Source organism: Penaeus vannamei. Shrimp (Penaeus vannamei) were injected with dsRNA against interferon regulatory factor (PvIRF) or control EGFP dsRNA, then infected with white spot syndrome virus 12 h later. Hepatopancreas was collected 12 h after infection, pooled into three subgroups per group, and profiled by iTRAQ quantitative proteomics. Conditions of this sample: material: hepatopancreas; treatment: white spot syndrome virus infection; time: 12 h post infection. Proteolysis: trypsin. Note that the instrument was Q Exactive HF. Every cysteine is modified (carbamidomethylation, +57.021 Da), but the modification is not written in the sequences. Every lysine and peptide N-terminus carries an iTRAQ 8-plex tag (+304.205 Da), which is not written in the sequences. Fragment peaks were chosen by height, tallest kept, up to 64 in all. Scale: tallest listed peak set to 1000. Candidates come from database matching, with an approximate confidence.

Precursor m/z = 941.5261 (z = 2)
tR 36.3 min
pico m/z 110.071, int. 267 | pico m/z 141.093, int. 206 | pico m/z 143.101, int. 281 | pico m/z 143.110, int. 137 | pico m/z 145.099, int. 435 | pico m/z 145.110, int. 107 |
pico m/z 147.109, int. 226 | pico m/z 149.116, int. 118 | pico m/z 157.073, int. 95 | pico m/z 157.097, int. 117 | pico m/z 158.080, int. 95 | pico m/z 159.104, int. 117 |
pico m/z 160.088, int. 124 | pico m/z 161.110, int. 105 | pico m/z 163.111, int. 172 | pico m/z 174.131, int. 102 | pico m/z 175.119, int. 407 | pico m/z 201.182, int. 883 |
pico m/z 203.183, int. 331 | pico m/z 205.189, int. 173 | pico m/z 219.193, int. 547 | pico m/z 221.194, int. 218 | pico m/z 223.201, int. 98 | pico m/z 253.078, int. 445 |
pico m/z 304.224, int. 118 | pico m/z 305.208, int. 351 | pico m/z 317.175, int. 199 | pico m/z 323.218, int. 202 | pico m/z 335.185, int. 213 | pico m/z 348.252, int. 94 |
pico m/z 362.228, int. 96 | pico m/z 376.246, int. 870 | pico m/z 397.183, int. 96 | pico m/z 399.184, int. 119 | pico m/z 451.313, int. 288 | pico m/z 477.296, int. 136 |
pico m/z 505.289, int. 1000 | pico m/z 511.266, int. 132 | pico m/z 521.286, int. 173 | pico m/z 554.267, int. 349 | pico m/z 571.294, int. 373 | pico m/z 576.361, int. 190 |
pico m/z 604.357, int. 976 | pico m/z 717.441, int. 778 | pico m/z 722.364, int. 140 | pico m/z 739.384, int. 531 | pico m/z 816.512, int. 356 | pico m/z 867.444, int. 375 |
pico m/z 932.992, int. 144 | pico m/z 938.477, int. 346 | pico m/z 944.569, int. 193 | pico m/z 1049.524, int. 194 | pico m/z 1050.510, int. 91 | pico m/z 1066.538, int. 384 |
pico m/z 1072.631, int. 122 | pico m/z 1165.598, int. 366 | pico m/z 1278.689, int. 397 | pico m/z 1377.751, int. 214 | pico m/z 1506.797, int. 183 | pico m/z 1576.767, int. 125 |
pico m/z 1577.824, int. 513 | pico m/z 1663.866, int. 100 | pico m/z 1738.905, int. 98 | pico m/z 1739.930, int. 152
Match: AEVLVQAGAPAPGNQR
How sure: 99%
Monoisotopic mass: 1881.0375 Da; Share of listed intensity explained: 50%; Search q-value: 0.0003; Taxon: Penaeus vannamei; Neutral mass: 1881.038 Da; Order not fixed by the main ion series: P10-A11, P12-Q15
Ion assignments:
- 505.289: b2
- 604.357: b3
- 376.246: b1
- 717.441: b4
- 739.384: y7
- 175.119: y1
- 1278.689: y13
- 1066.538: y11
- 867.444: y9
- 571.294: y5
- 1165.598: y12
- 816.512: b5
- 554.267: y5-NH3
- 938.477: y10
- 1377.751: y14
- 944.569: b6
- 576.361: a3
- 1506.797: y15
- 722.364: y7-NH3
- 477.296: a2
- 1072.631: b8
- 397.183: int(PGNQ)
- 348.252: a1